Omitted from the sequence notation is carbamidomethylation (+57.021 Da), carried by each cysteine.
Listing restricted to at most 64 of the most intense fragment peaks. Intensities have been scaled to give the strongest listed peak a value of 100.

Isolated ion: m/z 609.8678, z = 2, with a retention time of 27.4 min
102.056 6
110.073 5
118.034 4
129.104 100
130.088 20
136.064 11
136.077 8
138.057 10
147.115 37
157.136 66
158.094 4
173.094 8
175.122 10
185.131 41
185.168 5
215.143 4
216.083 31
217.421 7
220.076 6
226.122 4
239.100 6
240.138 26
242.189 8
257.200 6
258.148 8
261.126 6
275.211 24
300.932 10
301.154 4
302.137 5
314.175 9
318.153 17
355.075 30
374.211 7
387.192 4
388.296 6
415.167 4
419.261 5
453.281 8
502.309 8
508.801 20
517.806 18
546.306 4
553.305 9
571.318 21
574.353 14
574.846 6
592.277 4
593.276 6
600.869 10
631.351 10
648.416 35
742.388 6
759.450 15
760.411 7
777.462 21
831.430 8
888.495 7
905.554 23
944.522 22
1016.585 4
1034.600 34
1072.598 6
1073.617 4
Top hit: AIEKEPYLKK (tentative, 50%); ALEKEPYLKK (tentative, 50%)
These differ only by I and L, which have the same mass.
Precursor neutral mass: 1217.721 Da
Peak assignments (best match):
102.056: immonium E
129.104: y1-H2O
130.088: y1-NH3
136.077: immonium Y
147.115: y1
157.136: a2
185.131: b2
240.138: internal EK-H2O
242.189: internal LK
257.200: y2-H2O
258.148: internal EK
261.126: internal PY
275.211: y2
314.175: b3
374.211: internal PYL
387.192: internal EKE
388.296: y3
453.281: y7 2+
502.309: internal PYLK
508.801: y8-H2O 2+
517.806: y8 2+
553.305: b5-H2O
571.318: b5
574.353: y9 2+
600.869: p-H2O 2+
648.416: y5
759.450: y6-H2O
777.462: y6
831.430: b7
905.554: y7
944.522: b8
1016.585: y8-H2O
1034.600: y8

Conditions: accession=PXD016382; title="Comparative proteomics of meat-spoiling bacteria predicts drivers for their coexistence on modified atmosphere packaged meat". Recorded for this sample: material: bacterial cells; medium: meat simulation medium; time: exponential growth phase. The protease here was trypsin. Note that the data were acquired on Q Exactive HF-X with HCD fragmentation.